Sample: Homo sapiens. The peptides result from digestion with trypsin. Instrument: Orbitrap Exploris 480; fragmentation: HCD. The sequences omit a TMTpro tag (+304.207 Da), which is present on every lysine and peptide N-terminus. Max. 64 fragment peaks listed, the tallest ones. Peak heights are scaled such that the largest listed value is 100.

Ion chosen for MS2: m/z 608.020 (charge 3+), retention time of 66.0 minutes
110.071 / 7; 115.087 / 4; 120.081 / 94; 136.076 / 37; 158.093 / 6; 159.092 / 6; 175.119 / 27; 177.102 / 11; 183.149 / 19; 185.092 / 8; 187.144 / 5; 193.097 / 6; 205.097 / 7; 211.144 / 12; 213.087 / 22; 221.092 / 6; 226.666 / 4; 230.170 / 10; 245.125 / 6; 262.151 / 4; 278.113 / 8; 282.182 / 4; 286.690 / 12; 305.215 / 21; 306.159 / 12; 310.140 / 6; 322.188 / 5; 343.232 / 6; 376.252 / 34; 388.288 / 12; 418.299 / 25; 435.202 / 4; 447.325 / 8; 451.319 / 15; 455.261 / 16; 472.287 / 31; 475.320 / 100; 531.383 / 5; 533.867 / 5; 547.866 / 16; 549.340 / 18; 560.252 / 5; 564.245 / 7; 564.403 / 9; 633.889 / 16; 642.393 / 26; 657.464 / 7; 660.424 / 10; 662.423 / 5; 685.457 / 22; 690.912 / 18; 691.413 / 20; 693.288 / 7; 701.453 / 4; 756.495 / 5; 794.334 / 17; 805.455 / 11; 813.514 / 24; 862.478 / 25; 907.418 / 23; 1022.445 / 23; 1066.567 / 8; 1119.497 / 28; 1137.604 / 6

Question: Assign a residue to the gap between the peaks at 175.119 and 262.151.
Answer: Observed 87.032, residue mass 87.032, matched to serine (S).

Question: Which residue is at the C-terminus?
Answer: R, arginine.

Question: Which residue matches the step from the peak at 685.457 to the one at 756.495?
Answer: The interval measures 71.038 and matches alanine (A), residue mass 71.037.

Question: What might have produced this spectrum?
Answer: AVPLAGFGYGLPISR, very strong, 99%

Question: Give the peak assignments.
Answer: [(475.320, "b2"), (120.081, "F immonium"), (136.076, "Y immonium"), (376.252, "b1"), (472.287, "y4"), (175.119, "y1"), (642.393, "y6"), (862.478, "y8"), (813.514, "b6"), (685.457, "b4"), (305.215, "whole tag"), (183.149, "internal-PL-CO"), (455.261, "y4-NH3"), (211.144, "internal-PL"), (177.102, "internal-GF-CO"), (805.455, "y7"), (447.325, "a2"), (1066.567, "y10"), (278.113, "internal-GYG"), (657.464, "a4"), (205.097, "internal-GF"), (193.097, "internal-GY-CO"), (1137.604, "y11"), (158.093, "y1-NH3"), (245.125, "y2-NH3"), (221.092, "internal-GY"), (756.495, "b5"), (282.182, "internal-PLA"), (262.151, "y2")]

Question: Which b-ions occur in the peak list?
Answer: b1, b2, b4, b5 and b6.

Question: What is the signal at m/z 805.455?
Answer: The peak at m/z 805.455 is the ion y7, which here means the last 7 residues (YGLPISR), charge 1+.